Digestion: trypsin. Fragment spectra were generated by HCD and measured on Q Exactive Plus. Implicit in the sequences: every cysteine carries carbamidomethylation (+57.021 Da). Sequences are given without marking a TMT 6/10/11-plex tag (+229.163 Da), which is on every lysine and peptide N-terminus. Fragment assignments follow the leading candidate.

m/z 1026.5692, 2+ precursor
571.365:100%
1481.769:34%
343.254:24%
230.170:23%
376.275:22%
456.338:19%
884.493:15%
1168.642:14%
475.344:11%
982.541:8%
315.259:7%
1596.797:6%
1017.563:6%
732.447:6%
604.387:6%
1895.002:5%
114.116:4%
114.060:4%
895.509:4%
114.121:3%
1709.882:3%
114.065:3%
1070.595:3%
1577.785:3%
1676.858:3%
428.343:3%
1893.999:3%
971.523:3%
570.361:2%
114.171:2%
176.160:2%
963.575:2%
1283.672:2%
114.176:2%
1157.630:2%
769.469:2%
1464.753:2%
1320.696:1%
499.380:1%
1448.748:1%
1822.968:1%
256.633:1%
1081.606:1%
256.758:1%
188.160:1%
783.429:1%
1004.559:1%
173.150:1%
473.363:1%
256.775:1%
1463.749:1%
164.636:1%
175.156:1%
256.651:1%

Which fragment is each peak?
230.17 -> whole tag, 315.26 -> a1, 343.25 -> b1, 376.28 -> y1, 428.34 -> a2, 456.34 -> b2, 475.34 -> y2, 571.37 -> b3, 604.39 -> y3, 732.45 -> y4, 769.47 -> b5, 884.49 -> b6, 895.51 -> y5, 971.52 -> b7, 982.54 -> y6, 1017.56 -> precursor-H2O++, 1070.60 -> b8, 1081.61 -> y7, 1157.63 -> b9, 1168.64 -> y8, 1283.67 -> y9, 1320.70 -> b10, 1448.75 -> b11, 1463.75 -> y11-H2O, 1464.75 -> y11-NH3, 1481.77 -> y11, 1577.79 -> b12, 1596.80 -> y12, 1676.86 -> b13, 1709.88 -> y13

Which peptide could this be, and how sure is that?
{"LIDPTDSVSYQEVK": 0.99}

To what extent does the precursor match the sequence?
The expected m/z is 1026.5669, making the error +2.2 ppm.